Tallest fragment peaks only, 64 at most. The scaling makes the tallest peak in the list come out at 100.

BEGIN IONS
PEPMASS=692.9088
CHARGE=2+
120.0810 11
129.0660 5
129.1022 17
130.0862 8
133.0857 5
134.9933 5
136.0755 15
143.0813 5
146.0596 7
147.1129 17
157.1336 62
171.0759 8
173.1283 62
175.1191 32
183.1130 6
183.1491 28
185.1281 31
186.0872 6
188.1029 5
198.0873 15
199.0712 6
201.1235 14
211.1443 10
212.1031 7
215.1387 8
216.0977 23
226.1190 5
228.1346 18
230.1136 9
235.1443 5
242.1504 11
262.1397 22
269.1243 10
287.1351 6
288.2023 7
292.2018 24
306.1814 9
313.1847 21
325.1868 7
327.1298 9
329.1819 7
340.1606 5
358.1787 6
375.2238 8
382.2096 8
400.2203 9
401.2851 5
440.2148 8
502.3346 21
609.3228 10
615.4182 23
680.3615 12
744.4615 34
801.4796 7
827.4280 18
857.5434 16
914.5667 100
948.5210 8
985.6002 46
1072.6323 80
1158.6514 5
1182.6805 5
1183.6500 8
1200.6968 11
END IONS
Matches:
#1 ALQSAGLEITLIR 0.99
Modified residues: none | Calculated mass: 1383.8086 Da | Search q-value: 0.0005 | From protein: Small ribosomal subunit protein uS11 (rpsK, Q31L29) | Protein positions: 100-112 | Observed mass: 1383.803 Da
Assigned peaks: 175.1191 = y1 | 288.2023 = y2 | 401.2851 = y3 | 502.3346 = y4 | 615.4182 = y5 | 744.4615 = y6 | 857.5434 = y7 | 914.5667 = y8 | 985.6002 = y9 | 1072.6323 = y10 | 1200.6968 = y11 | 185.1281 = b2 | 313.1847 = b3 | 400.2203 = b4 | 1182.6805 = y11-H2O | 382.2096 = b4-H2O | 157.1336 = a2 | 129.0660 = int. AG | 188.1029 = int. QS-CO | 198.0873 = int. QS-H2O | 215.1387 = int. IT | 216.0977 = int. QS | 242.1504 = int. LQ | 269.1243 = int. QSA-H2O | 287.1351 = int. QSA | 329.1819 = int. LQS

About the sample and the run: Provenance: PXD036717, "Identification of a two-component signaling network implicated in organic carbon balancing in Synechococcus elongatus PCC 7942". Organism: Synechococcus elongatus PCC 7942 = FACHB-805. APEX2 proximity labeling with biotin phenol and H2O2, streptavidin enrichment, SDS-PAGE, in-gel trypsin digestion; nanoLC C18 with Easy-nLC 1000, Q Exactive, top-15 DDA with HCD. Sample details: strain: PCC 7942; material: cells; genotype: sucrose export strain (CscB-SPS); extract: streptavidin-enriched biotinylated proteins; comparison: NblS-APEX2 bait versus parent strain without fusion. For digestion, trypsin was used. Data were collected on Q Exactive. The software merged each recognised isotope cluster into one peak at charge 1.